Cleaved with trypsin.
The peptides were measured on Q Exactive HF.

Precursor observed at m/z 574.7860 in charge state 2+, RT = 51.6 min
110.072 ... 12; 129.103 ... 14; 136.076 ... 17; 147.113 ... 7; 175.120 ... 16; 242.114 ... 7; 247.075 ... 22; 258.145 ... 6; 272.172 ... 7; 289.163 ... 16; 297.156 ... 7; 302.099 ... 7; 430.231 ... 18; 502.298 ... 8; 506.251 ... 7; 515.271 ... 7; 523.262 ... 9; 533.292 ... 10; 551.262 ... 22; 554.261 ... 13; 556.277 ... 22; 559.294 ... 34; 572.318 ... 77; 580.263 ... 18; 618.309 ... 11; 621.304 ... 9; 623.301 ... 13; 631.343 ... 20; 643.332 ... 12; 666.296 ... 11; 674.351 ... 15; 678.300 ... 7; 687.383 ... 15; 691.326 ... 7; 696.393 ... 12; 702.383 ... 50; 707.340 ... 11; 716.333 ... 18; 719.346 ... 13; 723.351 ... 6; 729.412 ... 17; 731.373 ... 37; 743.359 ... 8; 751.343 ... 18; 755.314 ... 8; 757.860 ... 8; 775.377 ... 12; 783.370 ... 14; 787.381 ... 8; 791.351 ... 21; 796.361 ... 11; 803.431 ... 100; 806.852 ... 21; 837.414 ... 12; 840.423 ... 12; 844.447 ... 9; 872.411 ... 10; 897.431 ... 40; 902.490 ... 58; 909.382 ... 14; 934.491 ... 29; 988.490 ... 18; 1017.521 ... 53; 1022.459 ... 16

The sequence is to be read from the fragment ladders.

Neutral precursor mass: 1147.557 Da, from m/z 574.7860 at charge 2+.

With water plus a proton (19.018) as the starting point, the y ladder from the C-terminus reads:
y1 147.113: +128.095 = K
y ion 502.298: +355.185 = an open gap
y ion 631.343: +129.045 = E
y ion 702.383: +71.040 = A
y ion 803.431: +101.048 = T
y ion 902.490: +99.059 = V
y ion 1017.521: +115.031 = D
What remains between the final y ion and the whole peptide (MH+)? 131.04 = M

Partial sequence: MDVTAE<355.185>K.

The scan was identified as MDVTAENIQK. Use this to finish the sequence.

355.185 = NIQ (calculated 355.186)
Whole peptide: calculated 1147.554 Da, measured 1147.557.

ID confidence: confident
Ions assigned:
  129.103 y1-H2O
  147.113 y1
  247.075 b2
  258.145 y2-NH3
  502.298 y4
  631.343 y5
  702.383 y6
  803.431 y7
  902.490 y8
  1017.521 y9